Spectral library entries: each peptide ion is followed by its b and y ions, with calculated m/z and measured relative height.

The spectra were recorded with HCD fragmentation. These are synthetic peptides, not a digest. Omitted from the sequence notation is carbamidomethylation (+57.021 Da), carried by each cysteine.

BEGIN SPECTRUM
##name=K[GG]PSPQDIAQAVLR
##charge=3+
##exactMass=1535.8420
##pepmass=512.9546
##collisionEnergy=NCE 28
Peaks
mass=175.119, height=80 = y(1)
mass=288.203, height=90 = y(2)
mass=293.687, height=50 = y(5)++
mass=326.674, height=60 = b(5)++
mass=329.206, height=70 = y(6)++
mass=340.198, height=60 = b(2)
mass=384.188, height=310 = b(6)++
mass=385.748, height=20 = y(7)++
mass=387.271, height=210 = y(3)
mass=427.230, height=190 = b(3)
mass=440.730, height=150 = b(7)++
mass=458.309, height=549 = y(4)
mass=476.248, height=100 = b(8)++
mass=507.291, height=10 = y(9)++
mass=524.283, height=20 = b(4)
mass=540.278, height=40 = b(9)++
mass=555.817, height=20 = y(10)++
mass=575.796, height=40 = b(10)++
mass=586.367, height=779 = y(5)
mass=599.333, height=10 = y(11)++
mass=652.341, height=130 = b(5)
mass=657.404, height=999 = y(6)
mass=767.368, height=699 = b(6)
mass=770.488, height=70 = y(7)
mass=880.452, height=150 = b(7)
mass=885.515, height=110 = y(8)
mass=951.489, height=100 = b(8)
END SPECTRUM

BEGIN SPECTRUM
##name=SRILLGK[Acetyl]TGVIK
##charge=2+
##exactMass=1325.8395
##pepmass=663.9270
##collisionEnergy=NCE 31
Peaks
mass=147.113, height=529 = y(1)
mass=244.140, height=80 = b(2)
mass=260.197, height=519 = y(2)
mass=357.224, height=40 = b(3)
mass=359.265, height=50 = y(3)
mass=405.763, height=90 = b(7)++
mass=416.287, height=100 = y(4)
mass=456.287, height=80 = b(8)++
mass=470.309, height=90 = b(4)
mass=484.798, height=240 = b(9)++
mass=517.334, height=100 = y(5)
mass=534.332, height=90 = b(10)++
mass=583.393, height=210 = b(5)
mass=590.874, height=10 = b(11)++
mass=640.414, height=60 = b(6)
mass=687.440, height=10 = y(6)
mass=744.461, height=190 = y(7)
mass=810.520, height=220 = b(7)
mass=857.545, height=110 = y(8)
mass=911.567, height=150 = b(8)
mass=968.589, height=579 = b(9)
mass=970.630, height=50 = y(9)
mass=1067.657, height=999 = b(10)
mass=1083.714, height=70 = y(10)
mass=1180.741, height=460 = b(11)
END SPECTRUM

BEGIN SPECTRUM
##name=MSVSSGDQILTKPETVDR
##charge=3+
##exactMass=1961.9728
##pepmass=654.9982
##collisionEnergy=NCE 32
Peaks
mass=175.119, height=200 = y(1)
mass=219.080, height=360 = b(2)
mass=290.146, height=40 = y(2)
mass=318.148, height=53 = b(3)
mass=358.682, height=27 = y(6)++
mass=405.180, height=40 = b(4)
mass=422.730, height=27 = y(7)++
mass=529.796, height=80 = y(9)++
mass=586.338, height=93 = y(10)++
mass=619.305, height=27 = y(5)
mass=650.367, height=146 = y(11)++
mass=707.880, height=67 = y(12)++
mass=716.357, height=999 = y(6)
mass=736.391, height=266 = y(13)++
mass=737.366, height=13 = b(14)++
mass=779.907, height=386 = y(14)++
mass=823.423, height=986 = y(15)++
mass=844.452, height=266 = y(7)
mass=872.957, height=320 = y(16)++
mass=916.473, height=306 = y(17)++
mass=945.500, height=573 = y(8)
mass=1058.584, height=559 = y(9)
mass=1171.668, height=120 = y(10)
mass=1299.727, height=27 = y(11)
mass=1471.775, height=27 = y(13)
END SPECTRUM

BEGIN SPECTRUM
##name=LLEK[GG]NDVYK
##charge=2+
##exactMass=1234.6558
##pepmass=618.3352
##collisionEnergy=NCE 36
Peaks
mass=147.113, height=589 = y(1)
mass=227.175, height=539 = b(2)
mass=310.176, height=829 = y(2)
mass=356.218, height=50 = b(3)
mass=409.245, height=300 = y(3)
mass=440.730, height=20 = y(6)++
mass=505.251, height=60 = y(7)++
mass=524.271, height=300 = y(4)
mass=561.793, height=120 = y(8)++
mass=598.356, height=40 = b(4)
mass=638.314, height=649 = y(5)
mass=827.426, height=70 = b(6)
mass=880.452, height=669 = y(6)
mass=926.494, height=30 = b(7)
mass=1009.495, height=999 = y(7)
mass=1122.579, height=300 = y(8)
END SPECTRUM

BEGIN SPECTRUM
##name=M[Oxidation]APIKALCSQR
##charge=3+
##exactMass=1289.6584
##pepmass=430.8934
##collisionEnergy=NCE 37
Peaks
mass=175.119, height=609 = y(1)
mass=219.080, height=120 = b(2)
mass=275.624, height=20 = y(4)++
mass=303.178, height=90 = y(2)
mass=332.166, height=50 = y(5)++
mass=390.210, height=400 = y(3)
mass=429.217, height=40 = b(4)
mass=431.732, height=230 = y(7)++
mass=488.274, height=80 = y(8)++
mass=536.800, height=40 = y(9)++
mass=550.240, height=809 = y(4)
mass=572.319, height=20 = y(10)++
mass=628.349, height=20 = b(6)
mass=663.324, height=549 = y(5)
mass=734.361, height=999 = y(6)
mass=862.456, height=609 = y(7)
mass=975.540, height=140 = y(8)
END SPECTRUM

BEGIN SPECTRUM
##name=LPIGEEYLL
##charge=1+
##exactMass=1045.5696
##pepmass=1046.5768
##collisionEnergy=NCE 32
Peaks
mass=211.144, height=659 = b(2)
mass=245.186, height=60 = y(2)
mass=324.228, height=190 = b(3)
mass=381.250, height=250 = b(4)
mass=408.249, height=60 = y(3)
mass=510.292, height=440 = b(5)
mass=639.335, height=739 = b(6)
mass=802.398, height=999 = b(7)
mass=915.482, height=340 = b(8)
mass=933.493, height=270 = y(8)
END SPECTRUM

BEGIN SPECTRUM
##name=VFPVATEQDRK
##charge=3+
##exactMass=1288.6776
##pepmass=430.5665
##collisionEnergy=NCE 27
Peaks
mass=152.111, height=30 = y(2)++
mass=247.144, height=130 = b(2)
mass=303.214, height=50 = y(2)
mass=388.698, height=20 = y(6)++
mass=418.241, height=20 = y(3)
mass=424.217, height=160 = y(7)++
mass=473.751, height=140 = y(8)++
mass=522.278, height=999 = y(9)++
mass=546.299, height=40 = y(4)
mass=595.812, height=70 = y(10)++
mass=675.342, height=40 = y(5)
mass=776.390, height=100 = y(6)
mass=847.427, height=320 = y(7)
mass=946.495, height=60 = y(8)
END SPECTRUM

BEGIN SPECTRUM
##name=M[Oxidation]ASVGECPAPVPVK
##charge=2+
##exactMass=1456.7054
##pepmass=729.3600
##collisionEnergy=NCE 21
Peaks
mass=147.113, height=120 = y(1)
mass=219.080, height=539 = b(2)
mass=306.112, height=190 = b(3)
mass=343.234, height=829 = y(3)
mass=405.180, height=200 = b(4)
mass=462.202, height=70 = b(5)
mass=539.355, height=160 = y(5)
mass=591.244, height=130 = b(6)
mass=620.324, height=110 = y(12)++
mass=707.445, height=300 = y(7)
mass=751.275, height=130 = b(7)
mass=867.476, height=320 = y(8)
mass=919.365, height=90 = b(9)
mass=996.518, height=120 = y(9)
mass=1053.540, height=999 = y(10)
mass=1115.486, height=549 = b(11)
mass=1152.608, height=300 = y(11)
mass=1239.640, height=380 = y(12)
mass=1311.607, height=70 = b(13)
END SPECTRUM

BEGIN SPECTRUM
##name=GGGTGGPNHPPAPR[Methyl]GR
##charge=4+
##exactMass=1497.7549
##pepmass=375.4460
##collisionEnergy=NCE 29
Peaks
mass=115.050, height=130 = b(2)
mass=172.072, height=30 = b(3)
mass=255.489, height=130 = y(7)+++
mass=273.119, height=10 = b(4)
mass=285.677, height=20 = y(5)++
mass=301.175, height=10 = y(8)+++
mass=334.204, height=280 = y(6)++
mass=371.541, height=130 = y(10)+++
mass=382.730, height=999 = y(7)++
mass=390.548, height=150 = y(11)+++
mass=409.555, height=330 = y(12)+++
mass=443.237, height=40 = y(13)+++
mass=451.259, height=100 = y(8)++
mass=508.281, height=60 = y(9)++
mass=556.807, height=70 = y(10)++
mass=585.318, height=40 = y(11)++
mass=613.829, height=110 = y(12)++
mass=667.400, height=50 = y(6)
mass=764.453, height=50 = y(7)
END SPECTRUM

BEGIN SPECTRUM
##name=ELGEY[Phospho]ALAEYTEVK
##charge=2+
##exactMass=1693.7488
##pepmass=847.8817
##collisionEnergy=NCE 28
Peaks
mass=147.113, height=290 = y(1)
mass=243.134, height=70 = b(2)
mass=246.181, height=180 = y(2)
mass=476.271, height=100 = y(4)
mass=639.335, height=340 = y(5)
mass=726.818, height=190 = y(12)++
mass=768.377, height=390 = y(6)
mass=839.415, height=999 = y(7)
mass=952.499, height=500 = y(8)
mass=1023.536, height=440 = y(9)
mass=1266.565, height=430 = y(10)
mass=1452.629, height=220 = y(12)
END SPECTRUM